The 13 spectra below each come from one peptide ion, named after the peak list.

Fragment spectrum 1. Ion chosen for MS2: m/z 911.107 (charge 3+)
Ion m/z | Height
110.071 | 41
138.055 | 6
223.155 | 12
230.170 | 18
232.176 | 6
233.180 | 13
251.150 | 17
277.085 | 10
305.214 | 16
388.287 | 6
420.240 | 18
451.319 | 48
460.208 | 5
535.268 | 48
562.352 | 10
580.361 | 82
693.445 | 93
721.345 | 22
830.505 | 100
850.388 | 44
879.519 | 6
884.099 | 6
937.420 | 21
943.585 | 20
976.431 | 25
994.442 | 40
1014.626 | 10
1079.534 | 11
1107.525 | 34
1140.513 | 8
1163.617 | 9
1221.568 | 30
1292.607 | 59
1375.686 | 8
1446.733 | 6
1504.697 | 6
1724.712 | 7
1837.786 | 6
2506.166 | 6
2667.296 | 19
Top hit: [+304.2071]-DDWESGLNAM[+15.9949]EC[+45.9877]ALHLEK[+304.2071]
Chance of being right: 90%
Lower-ranked matches: n/a
Protein match: Ferritin heavy chain (Fth1, P09528)
Peak labels:
mz,ion
110.071,Imm-H
223.155,internal LH-CO
251.150,internal LH
277.085,internal M[+15.9949]E
305.214,cleaved tag
420.240,b1
451.319,y1
535.268,b2
562.352,y2-H2O
580.361,y2
693.445,y3
721.345,b3
830.505,y4
850.388,b4
937.420,b5
943.585,y5
976.431,b6-H2O
994.442,b6
1014.626,y6
1079.534,a7
1107.525,b7
1163.617,y7
1221.568,b8
1292.607,b9
1446.733,y10-CH4SO
1724.712,b13-CH4SO

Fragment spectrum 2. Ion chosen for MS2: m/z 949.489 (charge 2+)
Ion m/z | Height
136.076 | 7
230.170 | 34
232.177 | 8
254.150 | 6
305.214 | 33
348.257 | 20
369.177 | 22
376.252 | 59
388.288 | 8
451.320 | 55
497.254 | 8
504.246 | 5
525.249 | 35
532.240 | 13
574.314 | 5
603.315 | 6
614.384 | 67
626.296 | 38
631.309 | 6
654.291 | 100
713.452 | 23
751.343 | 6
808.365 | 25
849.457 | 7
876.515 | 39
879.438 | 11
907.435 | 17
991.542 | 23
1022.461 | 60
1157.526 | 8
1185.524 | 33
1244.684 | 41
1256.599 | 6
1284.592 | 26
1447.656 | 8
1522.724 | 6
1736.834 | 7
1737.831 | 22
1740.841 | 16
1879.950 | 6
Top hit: [+304.2071]-AC[+45.9877]EPGVDYVYK[+304.2071]
Chance of being right: 90%
Lower-ranked matches: n/a
Peak labels:
mz,ion
136.076,Imm-Y
254.150,internal PGV
305.214,cleaved tag
348.257,a1
369.177,internal PGVD
376.252,b1
451.320,y1
497.254,a2
525.249,b2
532.240,internal PGVDY
574.314,y7 2+
614.384,y2
626.296,a3
631.309,internal PGVDYV
654.291,b3
713.452,y3
751.343,b4
808.365,b5
876.515,y4
879.438,a6
907.435,b6
991.542,y5
1022.461,b7
1157.526,a8
1185.524,b8
1244.684,y8
1256.599,a9
1284.592,b9
1447.656,b10
1522.724,y10

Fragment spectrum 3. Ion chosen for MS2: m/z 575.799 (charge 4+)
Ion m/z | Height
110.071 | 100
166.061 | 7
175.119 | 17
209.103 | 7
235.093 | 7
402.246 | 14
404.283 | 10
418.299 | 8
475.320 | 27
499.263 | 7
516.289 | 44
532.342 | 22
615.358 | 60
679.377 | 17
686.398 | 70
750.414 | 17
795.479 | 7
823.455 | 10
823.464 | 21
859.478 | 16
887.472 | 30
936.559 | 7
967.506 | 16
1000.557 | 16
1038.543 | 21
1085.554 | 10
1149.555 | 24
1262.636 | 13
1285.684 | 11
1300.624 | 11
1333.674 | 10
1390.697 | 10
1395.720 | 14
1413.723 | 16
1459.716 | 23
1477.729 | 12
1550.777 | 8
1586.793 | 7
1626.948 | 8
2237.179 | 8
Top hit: [+304.2071]-INM[+15.9949]AHLC[+45.9877]IAGSHAVNGVAR
Chance of being right: 90%
Lower-ranked matches: n/a
Peak labels:
mz,ion
110.071,Imm-H
175.119,y1
209.103,internal AH
402.246,y4
418.299,b1
499.263,y5-NH3
516.289,y5
532.342,b2
615.358,y6
679.377,b3
686.398,y7
750.414,b4
823.455,y8
859.478,a5
887.472,b5
936.559,b6-CH4SO
967.506,y10
1000.557,b6
1038.543,y11
1085.554,b7-CH4SO
1149.555,b7
1262.636,b8
1300.624,y13
1333.674,b9
1390.697,b10
1413.723,b11-CH4SO
1459.716,b11-H2O
1477.729,b11
1550.777,y15

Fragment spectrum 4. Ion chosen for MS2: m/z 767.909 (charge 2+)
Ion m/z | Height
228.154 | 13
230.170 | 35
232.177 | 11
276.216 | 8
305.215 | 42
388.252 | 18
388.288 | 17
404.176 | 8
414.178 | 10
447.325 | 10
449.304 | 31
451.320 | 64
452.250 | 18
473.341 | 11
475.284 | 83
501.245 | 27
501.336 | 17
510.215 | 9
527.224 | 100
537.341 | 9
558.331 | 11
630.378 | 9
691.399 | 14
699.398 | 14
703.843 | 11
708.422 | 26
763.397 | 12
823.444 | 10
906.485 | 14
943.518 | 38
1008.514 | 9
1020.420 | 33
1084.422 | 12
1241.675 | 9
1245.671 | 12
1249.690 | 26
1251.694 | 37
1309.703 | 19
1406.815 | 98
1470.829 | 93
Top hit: [+304.2071]-M[+15.9949]IM[+15.9949]DQEK[+304.2071]
Chance of being right: 90%
Lower-ranked matches: n/a
Modifications: a TMTpro tag on the N-terminus, oxidation on M1, oxidation on M3 and a TMTpro tag on K7; Theoretical neutral mass: 1533.8028 Da; Explained intensity: 22%; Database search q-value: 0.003; Protein match: General transcription factor 3C polypeptide 1 (Gtf3c1, Q8K284)
Peak labels:
mz,ion
305.215,cleaved tag
451.320,y1
452.250,b1
501.336,b2-CH4SO
537.341,a2
691.399,y3-NH3
708.422,y3
763.397,b4-CH4SO
823.444,y4
906.485,y5-CH4SO

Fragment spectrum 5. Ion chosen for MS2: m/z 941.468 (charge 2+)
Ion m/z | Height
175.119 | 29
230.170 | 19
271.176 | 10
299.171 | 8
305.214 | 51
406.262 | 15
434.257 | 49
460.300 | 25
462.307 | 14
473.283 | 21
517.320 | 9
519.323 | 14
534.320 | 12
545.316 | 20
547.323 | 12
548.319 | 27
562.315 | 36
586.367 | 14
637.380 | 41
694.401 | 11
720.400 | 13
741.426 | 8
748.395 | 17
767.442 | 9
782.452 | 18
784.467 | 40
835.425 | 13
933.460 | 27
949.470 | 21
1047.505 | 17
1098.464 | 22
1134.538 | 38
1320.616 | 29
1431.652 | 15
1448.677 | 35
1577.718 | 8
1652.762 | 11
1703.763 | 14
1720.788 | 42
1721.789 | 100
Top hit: [+304.2071]-EQWSNC[+45.9877]PTIGQIR
Chance of being right: 90%
Lower-ranked matches: n/a
Protein match: Cathepsin B (Ctsb, P10605)
Peak labels:
mz,ion
175.119,y1
271.176,y2-NH3
299.171,internal IGQ
305.214,cleaved tag
406.262,a1
434.257,b1
473.283,y4
534.320,a2
562.315,b2
586.367,y5
720.400,a3
748.395,b3
767.442,y7-NH3
784.467,y7
835.425,b4
933.460,y8
949.470,b5
1047.505,y9
1098.464,b6
1134.538,y10
1320.616,y11
1431.652,y12-NH3
1448.677,y12

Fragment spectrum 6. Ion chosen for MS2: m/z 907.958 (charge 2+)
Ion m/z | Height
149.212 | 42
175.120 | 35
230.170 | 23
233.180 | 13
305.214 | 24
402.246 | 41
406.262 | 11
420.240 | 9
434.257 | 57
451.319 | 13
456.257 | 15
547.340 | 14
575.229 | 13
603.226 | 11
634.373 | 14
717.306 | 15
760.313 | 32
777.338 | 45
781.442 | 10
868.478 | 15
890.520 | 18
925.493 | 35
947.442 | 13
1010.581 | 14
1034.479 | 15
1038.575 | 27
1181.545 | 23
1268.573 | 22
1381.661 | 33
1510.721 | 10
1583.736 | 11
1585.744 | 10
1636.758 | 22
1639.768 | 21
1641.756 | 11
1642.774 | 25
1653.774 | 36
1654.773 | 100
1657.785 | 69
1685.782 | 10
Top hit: [+304.2071]-ELSFSGIPC[+45.9877]EGGLR
Chance of being right: 90%
Lower-ranked matches: n/a
Protein match: TBC1 domain family member 13 (Tbc1d13, Q8R3D1)
Peak labels:
mz,ion
175.120,y1
305.214,cleaved tag
402.246,y4
406.262,a1
434.257,b1
547.340,b2
603.226,internal PC[+45.9877]EGGL
634.373,b3
760.313,y7-NH3
777.338,y7
781.442,b4
868.478,b5
925.493,b6
947.442,y9
1010.581,a7
1034.479,y10
1038.575,b7
1181.545,y11
1268.573,y12
1381.661,y13

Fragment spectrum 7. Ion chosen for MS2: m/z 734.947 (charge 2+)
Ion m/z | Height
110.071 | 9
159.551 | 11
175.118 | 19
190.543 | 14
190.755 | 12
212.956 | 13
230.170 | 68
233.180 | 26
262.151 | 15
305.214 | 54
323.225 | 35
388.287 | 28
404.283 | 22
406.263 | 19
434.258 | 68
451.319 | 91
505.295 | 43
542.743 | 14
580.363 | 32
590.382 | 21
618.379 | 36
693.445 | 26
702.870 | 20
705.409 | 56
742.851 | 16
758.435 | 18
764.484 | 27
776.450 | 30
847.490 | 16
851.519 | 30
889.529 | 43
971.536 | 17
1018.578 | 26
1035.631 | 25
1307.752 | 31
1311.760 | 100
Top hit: [+304.2071]-ESLAAIEK[+304.2071]
Chance of being right: 90%
Lower-ranked matches: n/a
Modifications: a TMTpro tag on the N-terminus and a TMTpro tag on K8; Theoretical neutral mass: 1467.8794 Da; Explained intensity: 46%; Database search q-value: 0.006
Peak labels:
mz,ion
305.214,cleaved tag
406.263,a1
434.258,b1
451.319,y1
580.363,y2
693.445,y3
705.409,b4
758.435,b5-H2O
764.484,y4
776.450,b5
889.529,b6
1018.578,b7
1035.631,y7

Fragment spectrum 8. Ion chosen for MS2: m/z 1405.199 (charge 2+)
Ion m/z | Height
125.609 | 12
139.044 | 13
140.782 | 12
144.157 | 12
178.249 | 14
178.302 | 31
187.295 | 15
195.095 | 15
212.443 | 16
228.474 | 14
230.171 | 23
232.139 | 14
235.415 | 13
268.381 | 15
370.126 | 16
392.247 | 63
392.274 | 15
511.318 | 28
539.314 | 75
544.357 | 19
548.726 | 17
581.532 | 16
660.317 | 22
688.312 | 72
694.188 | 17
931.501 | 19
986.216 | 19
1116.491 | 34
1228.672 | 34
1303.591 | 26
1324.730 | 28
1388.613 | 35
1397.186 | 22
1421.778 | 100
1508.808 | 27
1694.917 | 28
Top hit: [+304.2071]-SFC[+45.9877]PGGTDSVSPPPSIITQENLGR
Chance of being right: 90%
Lower-ranked matches: n/a
Protein match: (E3-independent) E2 ubiquitin-conjugating enzyme UBE2O (Ube2o, Q6ZPJ3)
Peak labels:
mz,ion
232.139,y2
392.247,b1
511.318,a2
539.314,b2
660.317,a3
688.312,b3
1324.730,y12
1388.613,b11
1421.778,y13
1508.808,y14
1694.917,y16

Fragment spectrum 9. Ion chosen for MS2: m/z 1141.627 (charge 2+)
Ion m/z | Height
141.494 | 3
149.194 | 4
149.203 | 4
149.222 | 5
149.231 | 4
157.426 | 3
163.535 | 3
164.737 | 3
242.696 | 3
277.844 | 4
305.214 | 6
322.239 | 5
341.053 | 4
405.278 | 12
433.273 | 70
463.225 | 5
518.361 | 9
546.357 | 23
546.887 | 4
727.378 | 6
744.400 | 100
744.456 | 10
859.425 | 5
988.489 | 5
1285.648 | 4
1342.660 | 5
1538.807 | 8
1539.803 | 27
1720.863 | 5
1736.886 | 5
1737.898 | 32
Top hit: [+304.2071]-QLPTPVGAVQQDPALSSNR
Chance of being right: 90%
Lower-ranked matches: n/a
Modifications: a TMTpro tag on the N-terminus; Theoretical neutral mass: 2281.2351 Da; Explained intensity: 68%; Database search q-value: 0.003; Protein match: Casein kinase I isoform gamma-3 (Csnk1g3, Q8C4X2)
Peak labels:
mz,ion
305.214,cleaved tag
405.278,a1
433.273,b1
463.225,y4
518.361,a2
546.357,b2
727.378,y7-NH3
744.400,y7
744.456,b4
859.425,y8
1285.648,y12
1342.660,y13
1736.886,y17

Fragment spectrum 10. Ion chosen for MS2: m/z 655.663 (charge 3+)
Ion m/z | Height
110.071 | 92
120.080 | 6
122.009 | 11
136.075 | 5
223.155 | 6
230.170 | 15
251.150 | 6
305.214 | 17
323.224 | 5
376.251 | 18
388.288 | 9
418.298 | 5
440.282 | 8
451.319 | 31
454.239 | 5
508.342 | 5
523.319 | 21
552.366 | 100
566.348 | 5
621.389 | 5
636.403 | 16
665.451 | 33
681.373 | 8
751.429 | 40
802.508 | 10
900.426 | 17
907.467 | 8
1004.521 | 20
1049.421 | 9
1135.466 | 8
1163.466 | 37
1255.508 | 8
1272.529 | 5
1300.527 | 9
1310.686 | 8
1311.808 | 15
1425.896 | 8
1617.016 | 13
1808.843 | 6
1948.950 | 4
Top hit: [+304.2071]-AFIDC[+45.9877]C[+45.9877]NHITK[+304.2071]
Chance of being right: 90%
Lower-ranked matches: n/a
Protein match: Complement C3 (C3, P01027)
Peak labels:
mz,ion
110.071,Imm-H
120.080,Imm-F
223.155,internal HI-CO
251.150,internal HI
305.214,cleaved tag
376.251,b1
451.319,y1
523.319,b2
552.366,y2
636.403,b3
665.451,y3
751.429,b4
802.508,y4
900.426,b5
1049.421,b6
1135.466,a7
1163.466,b7
1272.529,a8
1300.527,b8

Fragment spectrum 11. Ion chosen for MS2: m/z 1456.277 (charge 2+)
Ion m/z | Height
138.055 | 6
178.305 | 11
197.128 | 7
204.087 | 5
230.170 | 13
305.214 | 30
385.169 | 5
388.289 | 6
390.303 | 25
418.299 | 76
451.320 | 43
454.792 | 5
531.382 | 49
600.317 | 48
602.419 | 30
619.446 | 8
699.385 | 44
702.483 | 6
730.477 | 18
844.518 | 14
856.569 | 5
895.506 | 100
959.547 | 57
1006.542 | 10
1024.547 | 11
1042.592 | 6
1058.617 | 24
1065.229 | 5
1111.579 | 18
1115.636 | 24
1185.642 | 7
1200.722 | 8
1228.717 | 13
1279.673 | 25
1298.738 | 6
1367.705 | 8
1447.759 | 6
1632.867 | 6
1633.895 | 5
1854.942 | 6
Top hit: [+304.2071]-IIAQNDVGLSETSPASEPVVC[+45.9877]K[+304.2071]
Chance of being right: 90%
Lower-ranked matches: n/a
Protein match: Titin (Ttn, A2ASS6)
Peak labels:
mz,ion
197.128,internal PV
305.214,cleaved tag
385.169,internal PASE
390.303,a1
418.299,b1
451.320,y1
531.382,b2
600.317,y2
602.419,b3
699.385,y3
702.483,a4
730.477,b4
844.518,b5
895.506,y5
959.547,b6
1006.542,y6-H2O
1024.547,y6
1058.617,b7
1111.579,y7
1115.636,b8
1200.722,a9
1228.717,b9
1279.673,y9
1298.738,b10-NH3
1447.759,p-NH3 2+
1632.867,b13

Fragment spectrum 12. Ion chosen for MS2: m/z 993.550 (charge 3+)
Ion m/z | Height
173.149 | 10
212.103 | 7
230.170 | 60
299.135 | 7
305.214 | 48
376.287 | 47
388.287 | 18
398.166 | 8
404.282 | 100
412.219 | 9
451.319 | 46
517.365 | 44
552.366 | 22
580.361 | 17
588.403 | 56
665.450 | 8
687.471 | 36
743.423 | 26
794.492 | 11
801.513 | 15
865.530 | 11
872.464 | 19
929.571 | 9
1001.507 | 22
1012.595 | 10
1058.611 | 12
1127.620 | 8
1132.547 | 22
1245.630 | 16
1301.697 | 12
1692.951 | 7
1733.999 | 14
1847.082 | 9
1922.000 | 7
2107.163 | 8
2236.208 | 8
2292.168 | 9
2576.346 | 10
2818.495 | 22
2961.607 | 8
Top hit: [+304.2071]-VLAVNQENEK[+304.2071]LMEEYEK[+304.2071]
Chance of being right: 99%
Lower-ranked matches: n/a
Modifications: a TMTpro tag on the N-terminus, a TMTpro tag on K10 and a TMTpro tag on K17; Theoretical neutral mass: 2977.6252 Da; Explained intensity: 71%; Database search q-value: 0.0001; Protein match: Alpha-actinin-3 (Actn3, O88990)
Peak labels:
mz,ion
305.214,cleaved tag
376.287,a1
404.282,b1
451.319,y1
517.365,b2
580.361,y2
588.403,b3
687.471,b4
743.423,y3
801.513,b5
872.464,y4
929.571,b6
1001.507,y5
1058.611,b7
1132.547,y6
1245.630,y7
1301.697,b9
1733.999,b10
1847.082,b11
2107.163,b13
2236.208,b14
2292.168,y13

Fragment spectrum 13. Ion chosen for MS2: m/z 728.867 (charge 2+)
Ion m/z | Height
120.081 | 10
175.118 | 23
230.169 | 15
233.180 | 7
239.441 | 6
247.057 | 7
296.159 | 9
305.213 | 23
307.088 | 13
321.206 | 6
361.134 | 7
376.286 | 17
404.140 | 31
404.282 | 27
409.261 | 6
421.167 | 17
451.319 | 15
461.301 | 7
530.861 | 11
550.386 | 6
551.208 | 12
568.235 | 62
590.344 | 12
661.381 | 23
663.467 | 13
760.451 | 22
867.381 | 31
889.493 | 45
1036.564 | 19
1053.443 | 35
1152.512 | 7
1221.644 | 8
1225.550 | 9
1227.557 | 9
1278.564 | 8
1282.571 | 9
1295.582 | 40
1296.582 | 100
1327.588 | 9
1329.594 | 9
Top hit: [+304.2071]-VGEAVEFPC[+45.9877]R
Chance of being right: 90%
Lower-ranked matches: n/a
Protein match: Butyrophilin-like protein 9 (Btnl9, Q8BJE2)
Peak labels:
mz,ion
120.081,Imm-F
175.118,y1
247.057,internal PC[+45.9877]
305.213,cleaved tag
307.088,y2-NH3
376.286,a1
404.140,y3-NH3
404.282,b1
421.167,y3
461.301,b2
551.208,y4-NH3
568.235,y4
590.344,b3
661.381,b4
760.451,b5
867.381,y7
889.493,b6
1036.564,b7
1053.443,y9

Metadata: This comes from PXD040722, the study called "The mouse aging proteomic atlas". The sample was taken from Mus musculus. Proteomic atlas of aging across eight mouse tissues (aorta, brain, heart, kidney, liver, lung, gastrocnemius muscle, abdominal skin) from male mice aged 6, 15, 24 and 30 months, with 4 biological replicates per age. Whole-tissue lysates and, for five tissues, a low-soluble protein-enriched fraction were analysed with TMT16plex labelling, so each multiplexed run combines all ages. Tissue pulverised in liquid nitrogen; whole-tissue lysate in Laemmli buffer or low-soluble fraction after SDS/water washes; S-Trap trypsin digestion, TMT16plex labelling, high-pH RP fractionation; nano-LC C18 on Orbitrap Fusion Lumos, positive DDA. The digesting enzyme was trypsin. Source instrument: Orbitrap Fusion Lumos.